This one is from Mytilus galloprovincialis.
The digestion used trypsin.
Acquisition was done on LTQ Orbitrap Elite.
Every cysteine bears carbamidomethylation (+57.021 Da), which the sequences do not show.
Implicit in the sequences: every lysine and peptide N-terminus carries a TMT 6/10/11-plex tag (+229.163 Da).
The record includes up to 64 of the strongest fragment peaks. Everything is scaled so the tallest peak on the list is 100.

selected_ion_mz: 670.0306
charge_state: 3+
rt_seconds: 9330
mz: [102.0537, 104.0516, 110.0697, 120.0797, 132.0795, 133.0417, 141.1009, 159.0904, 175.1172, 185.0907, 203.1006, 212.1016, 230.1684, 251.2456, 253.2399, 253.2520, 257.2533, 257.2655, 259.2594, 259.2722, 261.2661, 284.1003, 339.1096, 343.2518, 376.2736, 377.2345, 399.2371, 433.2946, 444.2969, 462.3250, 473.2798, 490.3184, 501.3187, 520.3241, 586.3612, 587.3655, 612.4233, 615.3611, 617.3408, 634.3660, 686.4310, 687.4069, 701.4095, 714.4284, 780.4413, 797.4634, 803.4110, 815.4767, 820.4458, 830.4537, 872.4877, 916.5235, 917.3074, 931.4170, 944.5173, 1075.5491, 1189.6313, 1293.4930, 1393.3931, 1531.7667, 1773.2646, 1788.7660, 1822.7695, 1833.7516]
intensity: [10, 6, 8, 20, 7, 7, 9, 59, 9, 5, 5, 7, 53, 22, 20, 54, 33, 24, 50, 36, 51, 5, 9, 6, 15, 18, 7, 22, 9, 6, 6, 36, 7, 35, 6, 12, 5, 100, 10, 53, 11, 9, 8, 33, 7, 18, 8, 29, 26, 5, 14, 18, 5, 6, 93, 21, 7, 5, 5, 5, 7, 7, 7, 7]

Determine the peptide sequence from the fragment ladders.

Precursor record: m/z 670.0306 | charge 3+ | neutral mass 2007.070 Da.

y series, read from the C-terminus, beginning at water plus a proton (19.018):
y1 376.2736: +357.2558 = K(+229.16)
y2 433.2946: +57.0210 = G
y3 520.3241: +87.0295 = S
y4 634.3660: +114.0419 = N
y5 820.4458: +186.0798 = W
Going from the last y ion to the whole peptide (MH+): 1187.63 = a gap (residues unknown)

b ions read from the N-terminal end; the starting point is a proton (1.007):
b1 343.2518: +342.2445 = L/I with the terminal +229.16
b2 444.2969: +101.0451 = T
b3 501.3187: +57.0218 = G
b4 615.3611: +114.0424 = N
b5 714.4284: +99.0673 = V
b6 815.4767: +101.0483 = T
b7 944.5173: +129.0406 = E
b8 1075.5491: +131.0318 = M

b 1075.5491 plus y 820.4458 differs from the neutral mass plus two protons by 113.09 = L/I

The match is LTGNVTEMLWNSGK (calculated mass 2007.086 Da). Caveat: nothing in these steps tells L from I.

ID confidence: high
Fragment ions: 376.2736 y(1) | 433.2946 y(2) | 520.3241 y(3) | 634.3660 y(4) | 820.4458 y(5) | 343.2518 b(1) | 444.2969 b(2) | 501.3187 b(3) | 615.3611 b(4) | 714.4284 b(5) | 815.4767 b(6) | 944.5173 b(7) | 1075.5491 b(8) | 617.3408 y(4)-17 | 803.4110 y(5)-17 | 797.4634 b(6)-18 | 587.3655 a(4) | 686.4310 a(5) | 916.5235 a(7) | 102.0537 E immonium | 104.0516 M immonium | 159.0904 W immonium | 230.1684 tag ion
Apparently also in the isolation window: FLPNECFGQTLLQGR [z=3] - 175.1172 y(1) | 473.2798 y(4) | 490.3184 b(2) | 586.3612 y(5) | 687.4069 y(6) | 701.4095 b(4) | 830.4537 b(5) | 872.4877 y(8)